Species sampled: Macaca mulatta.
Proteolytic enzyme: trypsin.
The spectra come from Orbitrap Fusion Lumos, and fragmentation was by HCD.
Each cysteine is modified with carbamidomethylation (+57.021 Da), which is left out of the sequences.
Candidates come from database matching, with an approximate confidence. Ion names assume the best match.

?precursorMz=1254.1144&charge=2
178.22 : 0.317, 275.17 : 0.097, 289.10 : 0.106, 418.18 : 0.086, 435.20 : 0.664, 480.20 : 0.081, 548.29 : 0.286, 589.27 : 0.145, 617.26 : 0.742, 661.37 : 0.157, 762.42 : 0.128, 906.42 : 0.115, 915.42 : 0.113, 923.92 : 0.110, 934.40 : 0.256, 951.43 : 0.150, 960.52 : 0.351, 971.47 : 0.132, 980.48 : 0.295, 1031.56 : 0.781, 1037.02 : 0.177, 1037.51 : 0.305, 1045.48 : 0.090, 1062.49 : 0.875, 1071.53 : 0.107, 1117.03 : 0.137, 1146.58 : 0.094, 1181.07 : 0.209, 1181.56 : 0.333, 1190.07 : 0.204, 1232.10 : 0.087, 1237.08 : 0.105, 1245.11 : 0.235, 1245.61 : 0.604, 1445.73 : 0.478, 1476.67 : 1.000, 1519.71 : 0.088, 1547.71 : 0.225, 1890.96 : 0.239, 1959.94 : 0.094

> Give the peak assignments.
b12 = 1476.67, b8 = 1062.49, y9 = 1031.56, b4 = 617.26, y3 = 435.20, prec-NH3(2+) = 1245.61, y13 = 1445.73, y8 = 960.52, b18(2+)+i = 1037.51, b17(2+) = 980.48, y4 = 548.29, b7 = 934.40, y17 = 1890.96, prec-H2O(2+) = 1245.11, b13 = 1547.71, b20(2+) = 1181.07, b18(2+) = 1037.02, y5 = 661.37, a4 = 589.27, b19(2+) = 1117.03, b17-H2O(2+) = 971.47, y6 = 762.42, b16-NH3(2+) = 915.42, b16(2+) = 923.92, CQ internal = 289.10, y2 = 275.17, y10 = 1146.58, b17 = 1959.94, a13 = 1519.71, y3-NH3 = 418.18, b3 = 480.20

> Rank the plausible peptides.
YRCHPGYKPTTDAPTTLICQK (prob. 99%)

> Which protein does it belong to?
C4b-binding protein alpha chain (EGK_01711, G7MEQ0), residues 403 to 423 (shared; other genes: 1).